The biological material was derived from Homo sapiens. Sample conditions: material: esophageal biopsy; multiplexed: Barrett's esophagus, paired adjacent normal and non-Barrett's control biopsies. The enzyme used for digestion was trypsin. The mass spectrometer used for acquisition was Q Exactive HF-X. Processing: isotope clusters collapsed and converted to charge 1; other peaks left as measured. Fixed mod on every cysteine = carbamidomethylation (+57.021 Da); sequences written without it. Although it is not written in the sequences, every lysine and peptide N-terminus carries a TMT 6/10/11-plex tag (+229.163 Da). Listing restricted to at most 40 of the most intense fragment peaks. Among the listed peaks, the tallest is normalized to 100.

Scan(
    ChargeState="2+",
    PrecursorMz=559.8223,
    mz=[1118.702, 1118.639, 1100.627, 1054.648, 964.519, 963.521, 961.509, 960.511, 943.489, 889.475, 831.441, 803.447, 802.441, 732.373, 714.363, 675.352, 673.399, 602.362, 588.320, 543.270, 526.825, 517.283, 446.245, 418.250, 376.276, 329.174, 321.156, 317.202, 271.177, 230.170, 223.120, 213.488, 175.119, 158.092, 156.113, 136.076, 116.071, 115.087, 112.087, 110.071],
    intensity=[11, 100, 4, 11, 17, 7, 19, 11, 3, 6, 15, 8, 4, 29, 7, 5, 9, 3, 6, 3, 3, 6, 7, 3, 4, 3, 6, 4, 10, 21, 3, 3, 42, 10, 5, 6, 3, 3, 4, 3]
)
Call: SEAASGVLR
Certainty: very high
Precursor error: +0.6 ppm | Explained intensity: 69% | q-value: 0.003 | Source protein: Zinc finger protein 185 (ZNF185, O15231) | Organism: Homo sapiens
Labelled peaks: 112.087 [imm. R-NH3], 158.092 [y1-NH3], 175.119 [y1], 230.170 [tag ion], 271.177 [y2-NH3], 317.202 [b1], 418.250 [a2], 446.245 [b2], 517.283 [b3], 588.320 [b4], 602.362 [y6], 673.399 [y7], 675.352 [b5], 714.363 [b6-H2O], 732.373 [b6], 802.441 [y8], 803.447 [a7], 831.441 [b7], 1118.639 [precursor]